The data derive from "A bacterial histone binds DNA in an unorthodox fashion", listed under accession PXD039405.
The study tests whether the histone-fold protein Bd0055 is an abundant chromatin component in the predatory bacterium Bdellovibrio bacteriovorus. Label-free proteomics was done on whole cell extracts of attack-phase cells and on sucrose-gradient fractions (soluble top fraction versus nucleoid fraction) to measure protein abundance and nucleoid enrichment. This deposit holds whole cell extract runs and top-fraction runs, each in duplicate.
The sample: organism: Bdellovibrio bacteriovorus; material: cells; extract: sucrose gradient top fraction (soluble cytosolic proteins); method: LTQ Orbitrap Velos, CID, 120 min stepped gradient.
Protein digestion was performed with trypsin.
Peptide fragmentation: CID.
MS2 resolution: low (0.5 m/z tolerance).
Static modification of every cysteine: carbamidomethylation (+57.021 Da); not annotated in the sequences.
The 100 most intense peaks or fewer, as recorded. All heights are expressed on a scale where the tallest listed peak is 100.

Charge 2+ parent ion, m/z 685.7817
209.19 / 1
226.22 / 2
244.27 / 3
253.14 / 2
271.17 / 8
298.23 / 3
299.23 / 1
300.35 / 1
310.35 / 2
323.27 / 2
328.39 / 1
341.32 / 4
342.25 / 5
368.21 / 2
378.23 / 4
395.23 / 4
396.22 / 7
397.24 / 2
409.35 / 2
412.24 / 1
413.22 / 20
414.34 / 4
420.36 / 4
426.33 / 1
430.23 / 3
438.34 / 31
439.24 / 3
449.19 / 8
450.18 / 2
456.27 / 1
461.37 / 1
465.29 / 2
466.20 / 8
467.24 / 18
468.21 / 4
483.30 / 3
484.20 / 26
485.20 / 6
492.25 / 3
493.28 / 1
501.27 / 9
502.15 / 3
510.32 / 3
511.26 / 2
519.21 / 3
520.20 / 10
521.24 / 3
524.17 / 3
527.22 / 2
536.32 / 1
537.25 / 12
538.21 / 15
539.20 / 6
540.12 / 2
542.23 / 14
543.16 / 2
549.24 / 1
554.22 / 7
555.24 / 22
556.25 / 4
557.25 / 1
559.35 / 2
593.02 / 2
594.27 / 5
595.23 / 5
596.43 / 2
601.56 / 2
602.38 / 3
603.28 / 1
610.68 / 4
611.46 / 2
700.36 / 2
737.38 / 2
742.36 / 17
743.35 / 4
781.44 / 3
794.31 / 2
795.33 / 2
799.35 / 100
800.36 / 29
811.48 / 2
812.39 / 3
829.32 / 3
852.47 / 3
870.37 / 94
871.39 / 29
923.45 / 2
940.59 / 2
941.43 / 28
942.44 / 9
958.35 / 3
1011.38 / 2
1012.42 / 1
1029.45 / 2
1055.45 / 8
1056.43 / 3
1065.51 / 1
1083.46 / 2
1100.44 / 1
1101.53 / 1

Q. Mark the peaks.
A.
ion	m/z
y2 +HD	271.17
y3 +A	342.25
y5 +EA	542.23
y7 +AE	742.36
y8 +G	799.35
y9 +A	870.37
y10 +A	941.43
y11 +N	1055.45
b5	430.23
b6 +A	501.27
b10	829.32
b11 +E	958.35
b12 +A	1029.45
y4-H2O	395.23
y9-H2O	852.47
y10-H2O	923.45
b4-H2O	298.23
b6-H2O	483.30
b6-NH3	484.20
b7-H2O	554.22
b7-NH3	555.24
b10-NH3	812.39
b13-NH3	1083.46
y4 or b5-NH3	413.22
b6-NH3 M+1	485.20
b6 M+1	502.15
y5 M+1	543.16
b7-NH3 M+1	556.25
y7 M+1	743.35
y8 M+1	800.36
y9 M+1	871.39
y10 M+1	942.44
y11 M+1	1056.43

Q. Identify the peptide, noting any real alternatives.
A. GGSNNAAGAEEAAHD (prob. 99%)

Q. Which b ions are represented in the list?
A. b5, b6, b10, b11 and b12.

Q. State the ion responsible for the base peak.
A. The peak at m/z 799.35 is the ion y8, which here means the last 8 residues (GAEEAAHD), charge 1+.

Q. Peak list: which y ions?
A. y2, y3, y5, y7, y8, y9, y10 and y11.

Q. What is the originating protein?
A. Highly similar to B. subtilis Jag protein (jag, Q6MGL4, Bdellovibrio bacteriovorus), residues 172 to 186.